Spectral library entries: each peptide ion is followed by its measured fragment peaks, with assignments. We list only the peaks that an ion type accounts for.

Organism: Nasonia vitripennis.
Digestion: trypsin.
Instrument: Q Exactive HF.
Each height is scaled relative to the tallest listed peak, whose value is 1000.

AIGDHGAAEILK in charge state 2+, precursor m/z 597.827
84.045	73 (Imm-E-H2O)
84.081	442 (Imm-K-NH3)
86.097	1000 (Imm-L/I)
88.040	61 (Imm-D)
110.071	266 (Imm-H)
129.102	982 (y(1)-H2O)
130.086	289 (y(1)-NH3)
143.118	165 (internal IG-CO)
147.112	607 (y(1))
157.133	354 (a(2))
171.112	73 (internal IG)
185.128	123 (b(2))
260.196	181 (y(2))
419.742	161 (y(8)++)
505.766	234 (y(10)++)
622.298	66 (b(7))
701.419	179 (y(7))
822.372	299 (b(9))
838.484	75 (y(8))
935.457	244 (b(10))
1010.529	134 (y(10))
1048.548	68 (b(11))
Confidence in the match: very high